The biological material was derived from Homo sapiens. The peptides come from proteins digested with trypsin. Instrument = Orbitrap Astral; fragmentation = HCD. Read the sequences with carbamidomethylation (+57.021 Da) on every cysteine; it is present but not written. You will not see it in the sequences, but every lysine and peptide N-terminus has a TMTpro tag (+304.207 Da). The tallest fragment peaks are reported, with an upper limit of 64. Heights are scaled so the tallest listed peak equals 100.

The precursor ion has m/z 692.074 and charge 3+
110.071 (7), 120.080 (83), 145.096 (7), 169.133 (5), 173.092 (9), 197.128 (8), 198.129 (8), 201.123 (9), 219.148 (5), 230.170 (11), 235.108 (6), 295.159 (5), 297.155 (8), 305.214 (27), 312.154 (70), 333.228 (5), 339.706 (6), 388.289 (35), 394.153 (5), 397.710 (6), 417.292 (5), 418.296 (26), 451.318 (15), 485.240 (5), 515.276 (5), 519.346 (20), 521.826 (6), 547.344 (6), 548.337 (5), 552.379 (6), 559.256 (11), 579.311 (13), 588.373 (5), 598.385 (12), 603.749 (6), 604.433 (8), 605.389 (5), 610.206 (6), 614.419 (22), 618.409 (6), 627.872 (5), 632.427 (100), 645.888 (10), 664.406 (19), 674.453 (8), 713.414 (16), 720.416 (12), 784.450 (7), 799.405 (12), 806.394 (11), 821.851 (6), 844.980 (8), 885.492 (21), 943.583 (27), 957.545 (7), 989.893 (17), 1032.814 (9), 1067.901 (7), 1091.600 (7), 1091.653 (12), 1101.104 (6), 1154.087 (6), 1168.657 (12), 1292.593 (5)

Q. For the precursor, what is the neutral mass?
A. 2073.200 Da, calculated as (m/z − 1.00728) × 3.

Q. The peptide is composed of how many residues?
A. It has 13 residues.

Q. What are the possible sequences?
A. ITLPVDFVTADKF [very high]

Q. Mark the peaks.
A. 598.385 y2, 713.414 y3, 784.450 y4, 885.492 y5, 418.296 b1, 519.346 b2, 632.427 b3, 943.583 b6, 614.419 b3-H2O, 604.433 a3, 312.154 int. PVD, 720.416 int. TADK, 120.080 immonium F, 305.214 whole tag

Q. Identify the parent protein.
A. Phosphoglycerate kinase 1 (PGK1, P00558), residues 280 to 292.